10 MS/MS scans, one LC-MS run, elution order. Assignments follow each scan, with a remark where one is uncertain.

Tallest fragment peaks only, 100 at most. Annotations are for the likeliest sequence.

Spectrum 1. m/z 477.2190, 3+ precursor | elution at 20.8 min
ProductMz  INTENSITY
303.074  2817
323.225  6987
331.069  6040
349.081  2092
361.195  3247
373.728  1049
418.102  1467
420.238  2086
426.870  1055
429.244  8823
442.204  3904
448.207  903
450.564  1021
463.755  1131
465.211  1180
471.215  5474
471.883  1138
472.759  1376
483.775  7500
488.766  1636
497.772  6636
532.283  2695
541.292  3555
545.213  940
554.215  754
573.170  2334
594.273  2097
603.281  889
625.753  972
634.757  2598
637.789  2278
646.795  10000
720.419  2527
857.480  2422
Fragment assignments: [(349.081, "y(2) +Y[Phospho]S"), (573.170, "y(4) +HS"), (857.480, "b(5)"), (429.244, "b(5) 2+"), (497.772, "b(6) 2+ +H"), (541.292, "b(7) 2+ +S"), (331.069, "y(2)-H2O"), (418.102, "y(3)-H2O"), (420.238, "b(5)-H2O 2+"), (488.766, "b(6)-H2O 2+"), (532.283, "b(7)-H2O 2+"), (471.215, "prec-H2O 3+")]
Leading candidate: [TMTpro]-HSTVQHSY[Phospho]S
How sure: 80%
Lower-ranked matches: none
Neutral mass: 1428.635 Da

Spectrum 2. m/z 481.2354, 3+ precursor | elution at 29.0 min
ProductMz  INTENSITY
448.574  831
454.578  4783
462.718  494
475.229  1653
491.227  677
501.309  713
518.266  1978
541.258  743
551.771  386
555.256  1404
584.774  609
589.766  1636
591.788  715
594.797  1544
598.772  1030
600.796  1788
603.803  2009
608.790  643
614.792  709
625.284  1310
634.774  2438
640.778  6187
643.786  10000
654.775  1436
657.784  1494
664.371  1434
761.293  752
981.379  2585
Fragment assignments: [(518.266, "y(5)"), (761.293, "y(6) +Y[Phospho]"), (981.379, "y(8) +GY"), (462.718, "b(4) 2+"), (491.227, "b(5) 2+ +G"), (555.256, "b(6) 2+ +Q"), (598.772, "b(7) 2+ +S"), (501.309, "b(2)-NH3"), (664.371, "b(3)-NH3"), (589.766, "b(7)-H2O 2+"), (625.284, "b(8)-H2O 2+"), (448.574, "prec-H3PO4 3+"), (475.229, "prec-H2O 3+")]
Leading candidate: [TMTpro]-RGYY[Phospho]GQSAR
How sure: 95%
Lower-ranked matches: none
Modifications: a TMTpro tag on the N-terminus and phosphorylation on Y4
Monoisotopic mass: 1440.6836 Da
Precursor error: +0.6 ppm
Cleavages seen: 6 of 8
Neutral mass: 1440.684 Da

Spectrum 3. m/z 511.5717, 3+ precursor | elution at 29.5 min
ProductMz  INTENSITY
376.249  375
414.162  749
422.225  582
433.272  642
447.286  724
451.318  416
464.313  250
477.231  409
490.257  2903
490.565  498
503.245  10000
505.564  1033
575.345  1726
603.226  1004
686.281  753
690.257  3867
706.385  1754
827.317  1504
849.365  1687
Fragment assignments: [(603.226, "y(4)"), (690.257, "y(5) +S"), (827.317, "y(6) +H"), (414.162, "y(6) 2+"), (376.249, "b(1) +[TMTpro]-A"), (447.286, "b(2) +A"), (575.345, "b(3) +Q"), (706.385, "b(4) +M"), (422.225, "b(5) 2+ +H"), (505.564, "prec-H2O 3+")]
Leading candidate: [TMTpro]-AAQMHSGY[Phospho]QR
How sure: 99%
Lower-ranked matches: none
Modifications: a TMTpro tag on the N-terminus and phosphorylation on Y8
Monoisotopic mass: 1531.6928 Da
Precursor error: +0.3 ppm
Cleavages seen: 6 of 9
Neutral mass: 1531.693 Da

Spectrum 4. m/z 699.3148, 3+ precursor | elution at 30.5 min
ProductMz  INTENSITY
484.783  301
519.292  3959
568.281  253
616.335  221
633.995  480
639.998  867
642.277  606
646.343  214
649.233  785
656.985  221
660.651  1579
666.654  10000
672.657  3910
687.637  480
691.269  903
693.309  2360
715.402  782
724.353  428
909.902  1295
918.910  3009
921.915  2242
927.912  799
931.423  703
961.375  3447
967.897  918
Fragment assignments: [(649.233, "y(5)"), (961.375, "y(8) +PSQ"), (691.269, "y(11) 2+ +PRS[Phospho]"), (616.335, "b(3) +[TMTpro]-SHS"), (715.402, "b(4) +V"), (484.783, "b(6) 2+ +PR"), (568.281, "b(7) 2+ +S[Phospho]"), (724.353, "b(10) 2+ +PSQ"), (642.277, "y(11)-H3PO4 2+"), (519.292, "b(7)-H3PO4 2+"), (666.654, "prec-H3PO4 3+"), (693.309, "prec-H2O 3+")]
Leading candidate: [TMTpro]-SHSVPRS[Phospho]PSQGSY[Phospho]SR
How sure: 85%
Lower-ranked matches: none
Modifications: a TMTpro tag on the N-terminus, phosphorylation on S7 and phosphorylation on Y13
Monoisotopic mass: 2094.9210 Da
Precursor error: +0.8 ppm
Cleavages seen: 5 of 14
Neutral mass: 2094.923 Da

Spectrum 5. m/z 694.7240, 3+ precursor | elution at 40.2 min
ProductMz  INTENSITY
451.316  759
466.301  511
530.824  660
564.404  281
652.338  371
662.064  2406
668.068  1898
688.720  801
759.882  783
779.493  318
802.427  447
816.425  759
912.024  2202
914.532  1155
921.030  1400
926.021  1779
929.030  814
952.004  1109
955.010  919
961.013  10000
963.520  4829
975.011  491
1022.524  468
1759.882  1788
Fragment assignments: [(451.316, "y(1) +K[TMTpro]"), (564.404, "y(2) +I"), (779.493, "y(4) +TN"), (1022.524, "y(5) +Y[Phospho]"), (466.301, "b(3) 2+ +[TMTpro]-K[TMTpro]GH"), (530.824, "b(4) 2+ +E"), (652.338, "b(5) 2+ +Y[Phospho]"), (759.882, "b(7) 2+ +TN"), (816.425, "b(8) 2+ +I"), (662.064, "prec-H3PO4 3+"), (688.720, "prec-H2O 3+")]
Leading candidate: [TMTpro]-K[TMTpro]GHEY[Phospho]TNIK[TMTpro]
How sure: 99%
Lower-ranked matches: none
Modifications: a TMTpro tag on the N-terminus, a TMTpro tag on K1, phosphorylation on Y5 and a TMTpro tag on K9
Monoisotopic mass: 2081.1492 Da
Precursor error: +0.5 ppm
Cleavages seen: 5 of 8
Neutral mass: 2081.150 Da

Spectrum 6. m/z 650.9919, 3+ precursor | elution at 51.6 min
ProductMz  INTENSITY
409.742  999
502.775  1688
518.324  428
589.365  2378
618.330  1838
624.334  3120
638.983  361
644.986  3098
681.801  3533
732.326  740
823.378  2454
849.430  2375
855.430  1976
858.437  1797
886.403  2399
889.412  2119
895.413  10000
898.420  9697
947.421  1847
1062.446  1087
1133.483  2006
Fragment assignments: [(589.365, "y(5)"), (947.421, "y(7) +Y[Phospho]D"), (1062.446, "y(8) +D"), (1133.483, "y(9) +A"), (518.324, "b(3) +[TMTpro]-GGV"), (409.742, "b(6) 2+ +GSR"), (502.775, "b(8) 2+ +AD"), (681.801, "b(10) 2+ +Y[Phospho]D"), (732.326, "b(11) 2+ +T"), (823.378, "b(13)-H2O 2+"), (618.330, "prec-H3PO4 3+"), (644.986, "prec-H2O 3+")]
Leading candidate: [TMTpro]-GGVGSRADY[Phospho]DTLSLR
How sure: 90%
Lower-ranked matches: none
Modifications: a TMTpro tag on the N-terminus and phosphorylation on Y9
Monoisotopic mass: 1949.9533 Da
Precursor error: +0.3 ppm
Cleavages seen: 6 of 14
Neutral mass: 1949.954 Da

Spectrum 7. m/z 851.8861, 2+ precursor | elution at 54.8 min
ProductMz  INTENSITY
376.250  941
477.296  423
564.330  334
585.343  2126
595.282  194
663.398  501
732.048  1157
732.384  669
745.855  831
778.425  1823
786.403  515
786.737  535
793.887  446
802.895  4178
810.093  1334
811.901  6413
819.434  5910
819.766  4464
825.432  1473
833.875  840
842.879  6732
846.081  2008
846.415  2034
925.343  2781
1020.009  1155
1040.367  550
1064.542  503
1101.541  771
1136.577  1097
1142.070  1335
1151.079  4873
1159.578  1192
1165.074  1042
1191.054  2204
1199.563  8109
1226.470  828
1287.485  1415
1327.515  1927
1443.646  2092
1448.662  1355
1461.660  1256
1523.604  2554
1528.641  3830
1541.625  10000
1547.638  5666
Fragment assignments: [(595.282, "y(5)"), (925.343, "y(7) +Y[Phospho]S"), (1040.367, "y(8) +D"), (1226.470, "y(10) +SV"), (1327.515, "y(11) +T"), (376.250, "b(1) +[TMTpro]-A"), (477.296, "b(2) +T"), (564.330, "b(3) +S"), (663.398, "b(4) +V"), (778.425, "b(5) +D"), (1528.641, "b(11)"), (802.895, "prec-H3PO4 2+"), (842.879, "prec-H2O 2+")]
Leading candidate: [TMTpro]-ATSVDY[Phospho]SSFADR
How sure: 99%
Lower-ranked matches: none
Modifications: a TMTpro tag on the N-terminus and phosphorylation on Y6
Monoisotopic mass: 1701.7572 Da
Precursor error: +0.3 ppm
Cleavages seen: 7 of 11
Neutral mass: 1701.758 Da

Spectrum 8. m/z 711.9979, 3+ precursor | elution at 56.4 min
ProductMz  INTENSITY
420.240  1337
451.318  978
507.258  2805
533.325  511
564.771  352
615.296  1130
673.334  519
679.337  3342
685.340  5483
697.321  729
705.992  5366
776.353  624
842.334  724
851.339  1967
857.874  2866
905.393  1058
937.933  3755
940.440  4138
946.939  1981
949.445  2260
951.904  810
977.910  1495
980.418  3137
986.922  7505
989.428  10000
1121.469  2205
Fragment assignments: [(451.318, "y(1) +K[TMTpro]"), (507.258, "y(4) 2+ +YY[Phospho]R"), (564.771, "y(5) 2+ +D"), (615.296, "y(6) 2+ +T"), (857.874, "y(9) 2+ +IY[Phospho]E"), (420.240, "b(1) +[TMTpro]-D"), (533.325, "b(2) +I"), (776.353, "b(3) +Y[Phospho]"), (905.393, "b(4) +E"), (1121.469, "b(6) +TD"), (842.334, "b(9) 2+ +YY[Phospho]R"), (679.337, "prec-H3PO4 3+"), (705.992, "prec-H2O 3+")]
Leading candidate: [TMTpro]-DIY[Phospho]ETDYY[Phospho]RK[TMTpro]
How sure: 65%
Lower-ranked matches: [TMTpro]-DIY[Phospho]ETDY[Phospho]YRK[TMTpro] (30%)
Neutral mass: 2132.972 Da

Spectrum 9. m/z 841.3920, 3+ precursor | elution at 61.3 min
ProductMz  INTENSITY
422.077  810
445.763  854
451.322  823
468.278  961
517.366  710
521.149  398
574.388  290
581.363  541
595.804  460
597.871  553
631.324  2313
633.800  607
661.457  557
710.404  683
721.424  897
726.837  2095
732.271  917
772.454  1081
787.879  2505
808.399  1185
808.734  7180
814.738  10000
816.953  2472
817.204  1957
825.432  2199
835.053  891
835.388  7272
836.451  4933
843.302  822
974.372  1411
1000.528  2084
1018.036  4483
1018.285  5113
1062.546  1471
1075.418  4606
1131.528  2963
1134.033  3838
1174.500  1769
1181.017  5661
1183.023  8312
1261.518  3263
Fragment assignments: [(732.271, "y(5)"), (974.372, "y(7) +NQ"), (1075.418, "y(8) +T"), (1261.518, "y(10) +SV"), (517.366, "b(2) +[TMTpro]-LV"), (574.388, "b(3) +G"), (721.424, "b(4) +M[Oxidation]"), (836.451, "b(5) +D"), (1062.546, "b(7) +PE"), (843.302, "y(6)-NH3"), (772.454, "b(5)-CH4SO"), (808.734, "prec-H3PO4 3+"), (835.388, "prec-H2O 3+")]
Leading candidate: [TMTpro]-LVGM[Oxidation]DPEQASVTNQNEY[Phospho]AR
How sure: 99%
Lower-ranked matches: none
Modifications: a TMTpro tag on the N-terminus, oxidation on M4 and phosphorylation on Y17
Monoisotopic mass: 2521.1481 Da
Precursor error: +2.4 ppm
Cleavages seen: 9 of 18
Neutral mass: 2521.154 Da

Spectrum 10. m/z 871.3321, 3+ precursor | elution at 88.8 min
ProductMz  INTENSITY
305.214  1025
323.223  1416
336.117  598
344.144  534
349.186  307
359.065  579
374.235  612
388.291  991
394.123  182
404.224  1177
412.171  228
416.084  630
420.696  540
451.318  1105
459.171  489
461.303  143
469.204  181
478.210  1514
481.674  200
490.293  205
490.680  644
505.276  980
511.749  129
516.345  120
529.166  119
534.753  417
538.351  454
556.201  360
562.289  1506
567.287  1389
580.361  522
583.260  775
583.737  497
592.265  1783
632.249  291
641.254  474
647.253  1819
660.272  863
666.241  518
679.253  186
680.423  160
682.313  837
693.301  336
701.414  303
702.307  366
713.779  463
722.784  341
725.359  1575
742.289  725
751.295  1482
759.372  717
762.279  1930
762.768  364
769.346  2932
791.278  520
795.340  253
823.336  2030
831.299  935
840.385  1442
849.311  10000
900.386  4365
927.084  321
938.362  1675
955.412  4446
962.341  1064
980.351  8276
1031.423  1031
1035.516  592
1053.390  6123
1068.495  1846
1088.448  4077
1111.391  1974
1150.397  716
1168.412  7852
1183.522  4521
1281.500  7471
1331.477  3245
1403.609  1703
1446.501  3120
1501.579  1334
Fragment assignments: [(404.224, "y(4)"), (647.253, "y(5) +Y[Phospho]"), (762.279, "y(6) +D"), (849.311, "y(7) +S"), (980.351, "y(8) +M"), (490.680, "y(8) 2+"), (1111.391, "y(9) +M"), (556.201, "y(9) 2+"), (1168.412, "y(10) +G"), (1331.477, "y(11) +Y"), (666.241, "y(11) 2+"), (1446.501, "y(12) +D"), (660.272, "b(3) +[TMTpro]-S[Phospho]MG"), (823.336, "b(4) +Y"), (938.362, "b(5) +D"), (1053.390, "b(6) +D"), (1281.500, "b(8) +LD"), (1501.579, "b(10) +YG"), (831.299, "y(7)-H2O"), (962.341, "y(8)-H2O"), (481.674, "y(8)-H2O 2+"), (1150.397, "y(10)-H2O"), (505.276, "b(2)-H3PO4"), (725.359, "b(4)-H3PO4"), (840.385, "b(5)-H3PO4"), (955.412, "b(6)-H3PO4"), (1068.495, "b(7)-H3PO4"), (1183.522, "b(8)-H3PO4"), (1403.609, "b(10)-H3PO4"), (795.340, "a(4)"), (336.117, "int. GYD"), (344.144, "int. DDL"), (359.065, "int. DY[Phospho]"), (394.123, "int. YDD"), (416.084, "int. DY[Phospho]G"), (459.171, "int. DDLD"), (305.214, "cleaved tag")]
Leading candidate: [TMTpro]-S[Phospho]MGYDDLDYGMMSDY[Phospho]GTAR
How sure: 99%
Lower-ranked matches: none
Modifications: a TMTpro tag on the N-terminus, phosphorylation on S1 and phosphorylation on Y15
Monoisotopic mass: 2610.9680 Da
Precursor error: +2.5 ppm
Cleavages seen: 13 of 18
Neutral mass: 2610.974 Da

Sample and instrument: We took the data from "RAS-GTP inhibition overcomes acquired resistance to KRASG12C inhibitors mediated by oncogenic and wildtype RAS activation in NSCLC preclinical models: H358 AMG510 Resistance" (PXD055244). The sample was prepared from Homo sapiens. Urea lysis, reduction/alkylation, trypsin digestion, TMTpro labelling; pTyr immunoprecipitation or high-pH reversed-phase fractionation with IMAC phosphopeptide enrichment; nanoLC-MS/MS on a Q Exactive HF-X, top-20 DDA. Enzyme: trypsin.